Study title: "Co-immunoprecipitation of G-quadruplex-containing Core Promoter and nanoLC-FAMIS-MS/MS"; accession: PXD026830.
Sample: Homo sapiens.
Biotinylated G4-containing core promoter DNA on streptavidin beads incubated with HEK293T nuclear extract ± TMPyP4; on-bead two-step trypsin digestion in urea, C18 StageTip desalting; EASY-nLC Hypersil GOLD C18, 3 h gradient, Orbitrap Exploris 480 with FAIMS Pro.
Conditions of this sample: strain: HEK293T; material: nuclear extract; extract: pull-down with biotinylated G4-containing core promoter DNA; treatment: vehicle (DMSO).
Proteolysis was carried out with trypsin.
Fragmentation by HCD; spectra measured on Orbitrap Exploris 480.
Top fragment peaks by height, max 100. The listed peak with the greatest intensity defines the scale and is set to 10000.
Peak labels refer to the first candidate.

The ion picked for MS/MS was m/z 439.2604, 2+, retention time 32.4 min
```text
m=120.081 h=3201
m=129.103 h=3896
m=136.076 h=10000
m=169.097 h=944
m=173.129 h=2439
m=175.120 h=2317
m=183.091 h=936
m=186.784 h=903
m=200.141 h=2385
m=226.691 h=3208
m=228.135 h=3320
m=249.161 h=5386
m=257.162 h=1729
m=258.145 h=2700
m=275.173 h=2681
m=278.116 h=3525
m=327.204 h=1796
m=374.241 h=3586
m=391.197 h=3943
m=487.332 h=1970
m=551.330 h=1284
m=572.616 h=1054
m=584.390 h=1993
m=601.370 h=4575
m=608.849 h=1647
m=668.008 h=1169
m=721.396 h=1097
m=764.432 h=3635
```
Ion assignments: {"imm(F)": 120.081, "y1": 175.120, "b3": 374.241, "y3": 391.197, "b4": 487.332, "y6": 764.432}
Putative peptide: LFILESR (85%); alternatively anything else (15%)
Mods: none
Elemental formula: C41H68N10O11
Monoisotopic mass: 876.5069 Da
Precursor error: -0.7 ppm
Bond coverage: 4 of 6
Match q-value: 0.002
Source protein: Protocadherin alpha-5 (PCDHA5, Q9Y5H7)
Location: 139-145
Species: Homo sapiens